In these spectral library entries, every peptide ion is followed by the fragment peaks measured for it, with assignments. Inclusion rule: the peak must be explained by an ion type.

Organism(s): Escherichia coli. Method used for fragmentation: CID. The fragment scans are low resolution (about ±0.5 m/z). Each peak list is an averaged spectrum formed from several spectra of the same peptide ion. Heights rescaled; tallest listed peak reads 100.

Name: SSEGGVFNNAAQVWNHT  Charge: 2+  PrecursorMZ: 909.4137
371.3 17 y3
499.2 11 b6-H2O
517.2 11 b6
557.2 100 y4
558.3 27 y4 13C
638.3 11 y5-H2O
646.1 14 b7-H2O
647.2 8 b7-H2O 13C
656.3 79 y5
657.3 24 y5 13C
664.3 8 b7
760.4 7 b8-H2O
761.3 11 b8-NH3
766.3 10 y6-H2O
778.3 10 b8
784.4 49 y6
785.3 19 y6 13C
822.4 15 y15^2+
855.3 59 y7
856.3 32 y7 13C
874.2 14 b9-H2O
875.3 15 b9-NH3
892.5 61 b9
893.5 12 b9 13C
945.4 7 b10-H2O
946.3 17 b10-NH3
947.3 8 b10-NH3 13C
963.4 12 b10
1016.3 9 b11-H2O
1017.3 15 b11-NH3
1018.4 8 b11-NH3 13C
1034.3 14 b11
1035.4 7 b11 13C
1040.4 36 y9
1041.4 17 y9 13C
1137.5 7 y10-NH3
1144.4 9 b12-H2O
1145.4 19 b12-NH3
1146.4 11 b12-NH3 13C
1154.4 51 y10
1155.5 28 y10 13C
1162.3 28 b12
1163.4 15 b12 13C
1243.6 21 b13-H2O
1244.5 44 b13-NH3
1245.5 24 b13-NH3 13C
1261.4 65 b13
1262.4 33 b13 13C
1283.5 7 y11-H2O
1301.5 85 y11
1302.5 55 y11 13C
1430.5 13 b14-NH3
1431.6 7 b14-NH3 13C
1447.5 13 b14
1448.6 10 b14 13C
Certainty: 0.99

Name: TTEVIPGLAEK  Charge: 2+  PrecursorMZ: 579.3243
203.1 6 b2
314.1 7 b3-H2O
332.0 7 b3
347.2 5 y3
403.1 3 a4
413.0 9 b4-H2O
414.1 2 b4-H2O 13C
431.1 20 b4
432.2 3 b4 13C
460.2 2 y4
526.2 18 b5-H2O
544.1 40 b5
545.1 10 b5 13C
570.0 42 prec-H2O^2+
596.2 3 y6-H2O
614.3 100 y6
615.3 31 y6 13C
727.3 42 y7
811.3 4 b8
812.2 2 b8 13C
826.4 24 y8
827.4 15 y8 13C
882.3 2 b9
883.2 1 b9 13C
955.4 38 y9
956.4 18 y9 13C
Certainty: 0.99

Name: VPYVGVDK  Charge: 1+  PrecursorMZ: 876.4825
360.1 15 b3
361.2 4 b3 13C
418.2 29 y4
419.2 7 y4 13C
459.3 9 b4
460.2 2 b4 13C
488.3 14 a5
516.2 30 b5
517.2 44 y5
518.2 9 y5 13C
615.3 35 b6
616.2 10 b6 13C
680.2 34 y6
712.3 11 b7-H2O
713.4 4 b7-H2O 13C
730.2 65 b7
731.3 20 b7 13C
777.4 22 y7
778.5 9 y7 13C
858.4 100 prec-H2O
Certainty: 0.99

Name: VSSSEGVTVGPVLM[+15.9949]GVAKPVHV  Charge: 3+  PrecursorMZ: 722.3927
631.8 16 y12^2+
646.2 8 b7
647.1 2 b7 13C
660.5 100 y13^2+ or y20^3+
710.4 58 y14^2+
747.3 2 b8
760.6 79 y15^2+
806.4 4 y8
810.1 18 y16^2+
828.2 12 b9-H2O
829.2 5 b9-H2O 13C
838.6 60 y17^2+
846.3 11 b9
847.2 3 b9 13C
903.3 16 b10 or y18^2+
946.5 8 y19^2+
990.2 38 y20^2+
1033.6 11 y21^2+
Certainty: 0.99